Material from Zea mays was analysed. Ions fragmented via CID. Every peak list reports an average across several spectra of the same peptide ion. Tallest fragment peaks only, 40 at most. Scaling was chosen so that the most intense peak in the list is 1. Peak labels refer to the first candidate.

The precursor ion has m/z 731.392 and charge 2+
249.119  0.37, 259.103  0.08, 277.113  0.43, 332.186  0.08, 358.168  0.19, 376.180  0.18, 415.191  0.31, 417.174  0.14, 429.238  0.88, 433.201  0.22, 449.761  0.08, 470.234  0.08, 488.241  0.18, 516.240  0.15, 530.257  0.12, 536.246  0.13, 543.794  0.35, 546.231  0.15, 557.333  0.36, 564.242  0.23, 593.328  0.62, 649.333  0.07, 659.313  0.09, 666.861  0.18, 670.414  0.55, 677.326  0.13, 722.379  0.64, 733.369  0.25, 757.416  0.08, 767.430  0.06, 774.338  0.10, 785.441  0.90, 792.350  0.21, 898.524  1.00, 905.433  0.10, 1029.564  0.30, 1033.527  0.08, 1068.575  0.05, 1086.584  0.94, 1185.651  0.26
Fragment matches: 898.524 y8, 1086.584 y10, 785.441 y7, 429.238 y4, 722.379 parent-18(2+), 593.328 y11(2+), 670.414 y6, 277.113 b2, 249.119 a2, 557.333 y5, 543.794 y10(2+), 415.191 b4-18, 1029.564 y9, 1185.651 y11, 564.242 b5, 433.201 b4, 792.350 b7, 358.168 b3-18, 376.180 b3, 666.861 y12(2+), 546.231 b5-18, 417.174 int. GMLD, 677.326 b6, 536.246 a5, 774.338 b7-18, 905.433 b8, 659.313 b6-18, 449.761 y8(2+), 1033.527 b9, 332.186 y3, 259.103 b2-18, 649.333 b12-18(2+), 767.430 y7-18, 1068.575 y10-18
Top hit: EFVGMLDLKPGQK, 99%
Modified residues: none; Chemical formula: C66H108N16O19S; Theoretical neutral mass: 1460.7697 Da; Cleavages seen: 10 of 12